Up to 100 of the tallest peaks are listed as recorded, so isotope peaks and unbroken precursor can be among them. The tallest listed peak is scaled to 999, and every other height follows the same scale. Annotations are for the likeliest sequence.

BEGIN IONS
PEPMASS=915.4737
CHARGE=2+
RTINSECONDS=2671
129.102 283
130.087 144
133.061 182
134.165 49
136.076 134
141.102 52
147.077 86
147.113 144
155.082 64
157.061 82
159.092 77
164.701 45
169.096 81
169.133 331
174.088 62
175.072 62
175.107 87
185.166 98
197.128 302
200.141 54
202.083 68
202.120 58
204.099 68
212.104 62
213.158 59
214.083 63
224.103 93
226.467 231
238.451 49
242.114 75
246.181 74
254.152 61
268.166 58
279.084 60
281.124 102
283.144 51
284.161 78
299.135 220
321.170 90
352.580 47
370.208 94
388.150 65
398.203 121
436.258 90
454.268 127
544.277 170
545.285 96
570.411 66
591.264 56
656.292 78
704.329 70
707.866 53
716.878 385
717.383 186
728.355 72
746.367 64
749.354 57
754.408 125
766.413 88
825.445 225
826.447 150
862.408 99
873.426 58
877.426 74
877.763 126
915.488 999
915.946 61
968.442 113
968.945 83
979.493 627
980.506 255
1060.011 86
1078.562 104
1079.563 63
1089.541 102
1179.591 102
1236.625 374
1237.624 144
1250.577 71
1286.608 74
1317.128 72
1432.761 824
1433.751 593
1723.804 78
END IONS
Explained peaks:
1432.76: y13
979.49: y8
716.88: y13²⁺
1236.63: y11
129.10: y1-H2O
299.14: b3
717.38: y13²⁺+i
147.11: y1
1237.62: y11+i
130.09: y1-NH3
136.08: immonium Y
454.27: int PVGTV
398.20: b4
1078.56: y9
281.12: b3-H2O
370.21: a4
766.41: y14²⁺
284.16: int SPV
202.08: b2
1079.56: y9+i
174.09: a2
254.15: int PVG
591.26: int PMYQA
Candidates:
1. NSPVPVGTVPMYQALEK (0.99)
Mods: none
Formula: C82H132N20O25S
Monoisotopic mass: 1828.9393 Da
Share of listed intensity explained: 38%
Cleavages seen: 7 of 16
Order not fixed by the main ion series: N1-S2, P5-V6, G7-T8, P10-E16

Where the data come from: Conditions of this sample: organism: Mycobacterium smegmatis; material: cell lysate immunoprecipitate; treatment: anti-FLAG pull-down; time: 12 h growth. Peptides were generated by digestion with trypsin. Data were collected with HCD fragmentation on orbitrap.